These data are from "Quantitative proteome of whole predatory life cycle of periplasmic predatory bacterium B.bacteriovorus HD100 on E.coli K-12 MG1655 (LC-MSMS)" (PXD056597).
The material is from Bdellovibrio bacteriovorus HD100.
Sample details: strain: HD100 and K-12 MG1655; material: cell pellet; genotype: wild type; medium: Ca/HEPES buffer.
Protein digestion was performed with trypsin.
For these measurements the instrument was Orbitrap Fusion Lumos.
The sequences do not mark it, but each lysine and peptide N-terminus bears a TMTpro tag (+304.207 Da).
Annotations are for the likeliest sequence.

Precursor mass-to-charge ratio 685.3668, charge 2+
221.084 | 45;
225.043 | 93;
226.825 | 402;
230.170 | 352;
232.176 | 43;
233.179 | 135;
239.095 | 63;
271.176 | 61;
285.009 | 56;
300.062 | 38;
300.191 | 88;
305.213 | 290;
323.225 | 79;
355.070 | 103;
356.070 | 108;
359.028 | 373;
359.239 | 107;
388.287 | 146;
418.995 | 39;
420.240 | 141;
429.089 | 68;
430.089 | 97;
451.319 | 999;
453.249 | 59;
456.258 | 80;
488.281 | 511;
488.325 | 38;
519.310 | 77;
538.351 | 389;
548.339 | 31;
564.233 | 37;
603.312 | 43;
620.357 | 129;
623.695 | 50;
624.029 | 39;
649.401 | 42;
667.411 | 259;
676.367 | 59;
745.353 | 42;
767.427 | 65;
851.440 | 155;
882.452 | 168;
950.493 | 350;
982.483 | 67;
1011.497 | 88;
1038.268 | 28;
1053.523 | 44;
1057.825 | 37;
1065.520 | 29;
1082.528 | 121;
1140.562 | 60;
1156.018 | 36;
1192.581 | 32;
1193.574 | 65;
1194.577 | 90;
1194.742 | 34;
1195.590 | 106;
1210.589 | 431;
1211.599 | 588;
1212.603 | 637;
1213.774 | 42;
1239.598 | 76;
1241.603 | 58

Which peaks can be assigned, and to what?
mz,ion
488.281,y4
950.493,y8
305.213,tag ion
882.452,b5
420.240,b1
620.357,b3
1082.528,b7
359.239,y3
1011.497,b6
519.310,b2
767.427,b4
271.176,y2-NH3
676.367,precursor-H2O^2
603.312,y5

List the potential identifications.
DVTFDEALR (very strong, 99%)

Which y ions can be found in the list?
y3, y4, y5 and y8.

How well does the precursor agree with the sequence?
Referenced to the computed m/z of 685.3678, the error is -1.4 ppm.

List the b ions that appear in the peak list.
b1, b2, b3, b4, b5, b6 and b7.